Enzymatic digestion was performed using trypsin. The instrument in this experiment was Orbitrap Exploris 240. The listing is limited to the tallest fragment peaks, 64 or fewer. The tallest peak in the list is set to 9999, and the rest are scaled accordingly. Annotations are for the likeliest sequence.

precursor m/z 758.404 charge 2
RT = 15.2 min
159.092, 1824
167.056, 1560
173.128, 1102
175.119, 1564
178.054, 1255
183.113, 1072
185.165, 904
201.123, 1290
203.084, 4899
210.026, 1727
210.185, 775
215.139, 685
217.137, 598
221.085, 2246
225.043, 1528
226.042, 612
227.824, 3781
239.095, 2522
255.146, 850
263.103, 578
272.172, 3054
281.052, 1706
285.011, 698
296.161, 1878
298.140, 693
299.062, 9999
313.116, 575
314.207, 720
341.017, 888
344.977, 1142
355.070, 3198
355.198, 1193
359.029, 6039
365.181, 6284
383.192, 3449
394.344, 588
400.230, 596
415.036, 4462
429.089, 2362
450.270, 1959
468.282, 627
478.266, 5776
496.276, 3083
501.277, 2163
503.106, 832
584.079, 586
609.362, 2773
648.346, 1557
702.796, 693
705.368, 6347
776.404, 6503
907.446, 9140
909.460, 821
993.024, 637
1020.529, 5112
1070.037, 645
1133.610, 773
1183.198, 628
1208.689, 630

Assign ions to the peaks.
175.119: y1+ +R; 272.172: y2+ +P; 400.230: y3+ +Q; 501.277: y4+ +T; 648.346: y5+ +F; 705.368: y6+ +G; 776.404: y7+ +A; 907.446: y8+ +M; 1020.529: y9+ +L; 1133.610: y10+ +L; 296.161: b3+ +(-17.03)-QAL; 383.192: b4+ +S; 496.276: b5+ +L; 609.362: b6+ +L; 255.146: y2-NH3+; 365.181: b4-H2O+; 478.266: b5-H2O+; 355.198: a4+; 468.282: a5+; 173.128: LS-CO internal; 183.113: LS-H2O internal; 201.123: LS internal; 203.084: MA internal; 314.207: LSL internal

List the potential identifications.
(-17.03)-QALSLLMAGFTQPR (0.99)

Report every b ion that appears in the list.
b3, b4, b5 and b6.

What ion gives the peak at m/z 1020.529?
At m/z 1020.529 the ion is y9+, which denotes the last 9 residues (LMAGFTQPR), charge 1+.